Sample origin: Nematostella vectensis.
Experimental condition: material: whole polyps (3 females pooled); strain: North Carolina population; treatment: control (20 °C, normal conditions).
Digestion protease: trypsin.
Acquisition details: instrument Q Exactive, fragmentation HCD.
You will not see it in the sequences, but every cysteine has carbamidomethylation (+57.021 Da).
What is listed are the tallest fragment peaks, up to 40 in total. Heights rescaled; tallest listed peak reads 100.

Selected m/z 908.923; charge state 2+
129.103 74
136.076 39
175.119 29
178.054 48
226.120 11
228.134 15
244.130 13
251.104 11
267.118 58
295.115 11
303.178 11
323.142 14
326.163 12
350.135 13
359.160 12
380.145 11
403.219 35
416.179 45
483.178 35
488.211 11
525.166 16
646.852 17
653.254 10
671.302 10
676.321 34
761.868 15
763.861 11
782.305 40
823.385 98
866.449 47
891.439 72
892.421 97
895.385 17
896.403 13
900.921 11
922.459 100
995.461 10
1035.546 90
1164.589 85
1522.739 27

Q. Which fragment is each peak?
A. 175.119 (y1 +R), 303.178 (y2 +Q), 676.321 (y5 +NCV), 823.385 (y6 +F), 922.459 (y7 +V), 1035.546 (y8 +I), 1164.589 (y9 +E), 646.852 (y10^2 +K), 1522.739 (y12 +DD), 761.868 (y12^2), 295.115 (b2 +MY), 525.166 (b4 +DD), 653.254 (b5 +K), 782.305 (b6 +E), 895.385 (b7 +I), 267.118 (a2), 228.134 (internal-VQ), 244.130 (internal-DK), 359.160 (internal-DDK), 136.076 (imm(Y))

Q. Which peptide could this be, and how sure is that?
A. MYDDKEIVFNCVQR, probability 90%

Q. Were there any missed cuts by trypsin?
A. Total missed: 1 (after K5).